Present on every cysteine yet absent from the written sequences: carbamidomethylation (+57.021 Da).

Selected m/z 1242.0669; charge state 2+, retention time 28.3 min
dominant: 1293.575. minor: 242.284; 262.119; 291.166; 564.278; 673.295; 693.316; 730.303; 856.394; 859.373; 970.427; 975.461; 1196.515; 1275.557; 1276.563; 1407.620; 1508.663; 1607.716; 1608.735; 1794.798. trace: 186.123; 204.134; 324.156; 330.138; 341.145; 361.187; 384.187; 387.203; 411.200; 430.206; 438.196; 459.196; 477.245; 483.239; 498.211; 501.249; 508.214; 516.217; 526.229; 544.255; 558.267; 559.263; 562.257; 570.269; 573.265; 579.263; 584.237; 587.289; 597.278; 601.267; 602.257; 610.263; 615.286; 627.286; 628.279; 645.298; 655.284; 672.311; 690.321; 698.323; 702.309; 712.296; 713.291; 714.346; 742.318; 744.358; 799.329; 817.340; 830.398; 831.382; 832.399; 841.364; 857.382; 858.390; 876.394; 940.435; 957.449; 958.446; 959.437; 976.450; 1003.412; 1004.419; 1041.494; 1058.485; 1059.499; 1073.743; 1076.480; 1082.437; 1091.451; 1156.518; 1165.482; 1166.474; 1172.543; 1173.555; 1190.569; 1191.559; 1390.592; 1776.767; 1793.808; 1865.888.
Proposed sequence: FNVGGSGAWVTNPPENYESWSGK (99%)
Modifications: none
Elemental formula: C112H155N29O36
Calculated monoisotopic mass: 2482.1190 Da
Explained intensity: 70%
Bond coverage: 16 of 22
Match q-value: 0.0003
Observed mass: 2482.119 Da
Order not fixed by the main ion series: F1-N2, G4-S6, G7-A8, P14-E15, G22-K23
Peak identities:
  186.123 y2-H2O+
  204.134 y2+
  262.119 b2+
  291.166 y3+
  324.156 internal PPE
  341.145 internal PEN
  361.187 b3+
  387.203 internal WVT
  438.196 internal NPPE
  477.245 y4+
  501.249 internal WVTN
  544.255 b6-H2O+
  562.257 b6+
  564.278 y5+
  601.267 b7-H2O+
  602.257 b7-NH3+
  672.311 b8-H2O+
  673.295 b8-NH3+
  690.321 b8+
  693.316 y6+
  730.303 internal PPENYE
  856.394 y7+
  858.390 b9-H2O+
  859.373 b9-NH3+
  876.394 b9+
  957.449 b10-H2O+
  958.446 b10-NH3+
  970.427 y8+
  975.461 b10+
  1059.499 b11-NH3+
  1082.437 y9-NH3+
  1172.543 b12-H2O+
  1173.555 b12-H2O+ isotope
  1190.569 b12+
  1196.515 y10+
  1275.557 y11-H2O+
  1276.563 y11-NH3+
  1293.575 y11+
  1390.592 y12-NH3+
  1407.620 y12+
  1508.663 y13+
  1607.716 y14+
  1776.767 y15-NH3+
  1793.808 y15+
  1794.798 y15+ isotope

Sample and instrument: The study sought Arabidopsis apoplastic proteases that cleave bacterial flagellin at the C-terminus of the flg22 epitope. Proteins secreted into submerged culture medium were separated by native two-dimensional electrophoresis, active gel pieces were found with a fluorescence-quenching substrate and identified by in-gel digestion proteomics. Flagellin digests made with medium from wild-type and subtilase mutant plants were compared, and the leaf apoplast proteome was compared with the submerged culture medium proteome. Conditions of this sample: organism: Arabidopsis thaliana; strain: Columbia; material: native 2D gel piece of submerged culture medium; genotype: wild type; medium: B5 liquid medium with 1% sucrose; extract: in-gel Lys-C/trypsin digest; in-gel activity: highest active spot. Proteolysis: trypsin. Instrument = Q Exactive; fragmentation = HCD.